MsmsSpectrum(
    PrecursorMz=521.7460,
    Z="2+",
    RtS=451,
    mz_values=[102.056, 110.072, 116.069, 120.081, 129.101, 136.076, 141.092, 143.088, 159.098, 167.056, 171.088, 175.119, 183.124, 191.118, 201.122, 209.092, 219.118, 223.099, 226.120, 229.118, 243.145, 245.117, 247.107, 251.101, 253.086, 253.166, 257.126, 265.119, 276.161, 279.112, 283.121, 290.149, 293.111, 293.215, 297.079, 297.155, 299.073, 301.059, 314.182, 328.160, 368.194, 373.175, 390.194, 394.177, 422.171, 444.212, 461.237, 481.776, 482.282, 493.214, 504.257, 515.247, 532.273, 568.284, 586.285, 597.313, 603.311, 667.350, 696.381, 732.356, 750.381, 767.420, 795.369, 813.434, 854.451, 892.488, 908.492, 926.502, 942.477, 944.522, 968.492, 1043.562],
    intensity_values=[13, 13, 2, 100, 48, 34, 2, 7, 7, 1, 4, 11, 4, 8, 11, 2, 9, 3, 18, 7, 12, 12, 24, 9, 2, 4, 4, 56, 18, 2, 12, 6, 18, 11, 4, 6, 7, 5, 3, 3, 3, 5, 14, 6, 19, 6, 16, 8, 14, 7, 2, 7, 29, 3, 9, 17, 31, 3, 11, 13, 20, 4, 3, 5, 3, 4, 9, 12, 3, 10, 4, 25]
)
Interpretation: EYFAAANKE
Assignment confidence: 0.99
PTMs: none
Calculated monoisotopic mass: 1041.4767 Da
Cleavages seen: 6 of 8
Peak annotations: 102.056 is a1, 120.081 is immonium F, 136.076 is immonium Y, 243.145 is NK internal, 257.126 is AAN internal, 265.119 is a2, 276.161 is y2, 290.149 is FAA internal, 293.111 is b2, 314.182 is ANK internal, 328.160 is AAAN internal, 373.175 is y3-NH3, 390.194 is y3, 422.171 is b3-H2O, 444.212 is y4-NH3, 461.237 is y4, 493.214 is b4-H2O, 515.247 is y5-NH3, 532.273 is y5, 586.285 is y6-NH3, 603.311 is y6, 750.381 is y7

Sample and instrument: Digestion protease: trypsin.